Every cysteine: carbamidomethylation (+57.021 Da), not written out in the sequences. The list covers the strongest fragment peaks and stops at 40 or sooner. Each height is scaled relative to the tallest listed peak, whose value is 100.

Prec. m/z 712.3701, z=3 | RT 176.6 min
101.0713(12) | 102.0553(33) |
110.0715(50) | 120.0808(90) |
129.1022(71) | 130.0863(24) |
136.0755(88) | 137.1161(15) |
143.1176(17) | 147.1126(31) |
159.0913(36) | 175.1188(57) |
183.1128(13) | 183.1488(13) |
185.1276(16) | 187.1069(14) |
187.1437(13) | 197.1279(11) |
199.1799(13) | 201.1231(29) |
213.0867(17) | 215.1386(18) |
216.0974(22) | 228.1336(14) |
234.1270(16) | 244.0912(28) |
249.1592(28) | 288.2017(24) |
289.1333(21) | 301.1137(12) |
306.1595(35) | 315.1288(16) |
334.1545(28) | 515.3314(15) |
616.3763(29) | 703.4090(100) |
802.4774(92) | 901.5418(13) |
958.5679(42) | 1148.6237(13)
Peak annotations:
  175.12 y1 +R
  288.20 y2 +I
  515.33 y4 +NL
  616.38 y5 +T
  703.41 y6 +S
  802.48 y7 +V
  901.54 y8 +V
  958.57 y9 +G
  334.15 b2 +WF
  306.16 a2
  187.11 int. VS
  216.10 int. TN
  228.13 int. NL
  301.11 int. N[Deamidated]GQ
  315.13 int. GQE
  101.07 imm. Q
  102.06 imm. E
  120.08 imm. F
  159.09 imm. W
Proposed sequence: WFLN[Deamidated]GQEETAGVVSTNLIR
Conf.: 75%
Alternatives: WFLNGQEETAGVVSTNLIR selected as M+1, 15%; WFLNGQ[Deamidated]EETAGVVSTNLIR, 10%
Observed mass: 2134.088 Da

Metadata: The origin of the sample is Homo sapiens. Conditions of this sample: material: breast tumour tissue (FFPE) spiked with super-SILAC mix. The proteins underwent trypsin digestion. Acquired with HCD fragmentation.